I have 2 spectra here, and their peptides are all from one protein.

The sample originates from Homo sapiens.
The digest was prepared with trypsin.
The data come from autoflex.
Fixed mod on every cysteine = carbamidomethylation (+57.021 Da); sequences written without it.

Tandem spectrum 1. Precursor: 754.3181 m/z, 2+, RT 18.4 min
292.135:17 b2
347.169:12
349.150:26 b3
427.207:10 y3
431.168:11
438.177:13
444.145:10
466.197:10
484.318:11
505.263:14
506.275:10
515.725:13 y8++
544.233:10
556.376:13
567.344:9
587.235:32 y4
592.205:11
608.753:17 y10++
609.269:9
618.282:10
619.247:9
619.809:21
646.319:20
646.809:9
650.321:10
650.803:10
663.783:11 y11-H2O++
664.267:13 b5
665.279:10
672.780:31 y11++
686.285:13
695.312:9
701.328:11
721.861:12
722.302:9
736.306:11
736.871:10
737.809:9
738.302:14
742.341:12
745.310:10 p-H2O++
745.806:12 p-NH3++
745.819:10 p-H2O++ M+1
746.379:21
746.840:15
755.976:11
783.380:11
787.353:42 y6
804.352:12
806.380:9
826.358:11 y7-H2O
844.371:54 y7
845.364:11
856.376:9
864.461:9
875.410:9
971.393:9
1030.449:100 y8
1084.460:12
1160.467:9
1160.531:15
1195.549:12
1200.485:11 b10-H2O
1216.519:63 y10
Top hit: YQGEWGTVCHDR
Estimated confidence: secure
Alternative assignments: n/a

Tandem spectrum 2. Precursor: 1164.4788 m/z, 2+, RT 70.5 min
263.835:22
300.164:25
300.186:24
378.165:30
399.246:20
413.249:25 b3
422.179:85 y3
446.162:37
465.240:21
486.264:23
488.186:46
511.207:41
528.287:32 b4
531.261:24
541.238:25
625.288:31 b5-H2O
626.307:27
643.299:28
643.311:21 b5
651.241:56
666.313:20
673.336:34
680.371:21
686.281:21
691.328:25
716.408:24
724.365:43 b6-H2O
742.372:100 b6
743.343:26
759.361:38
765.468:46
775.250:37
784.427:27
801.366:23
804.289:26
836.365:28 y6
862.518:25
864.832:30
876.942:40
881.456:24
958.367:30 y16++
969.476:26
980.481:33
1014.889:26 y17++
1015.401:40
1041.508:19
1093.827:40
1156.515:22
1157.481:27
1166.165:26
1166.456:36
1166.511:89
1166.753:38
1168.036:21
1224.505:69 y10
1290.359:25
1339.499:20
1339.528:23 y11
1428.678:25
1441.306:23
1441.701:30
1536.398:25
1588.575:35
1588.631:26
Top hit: IWLDDVSCDGDESDLWSCR
Estimated confidence: secure
Alternative assignments: n/a

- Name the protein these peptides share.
  Scavenger receptor cysteine-rich type 1 protein M160 (CD163L1, Q9NR16).

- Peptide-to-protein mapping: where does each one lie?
  YQGEWGTVCHDR (493-504), IWLDDVSCDGDESDLWSCR (645-663).

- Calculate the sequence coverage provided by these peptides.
  31 of 1453 amino acid residues (2%).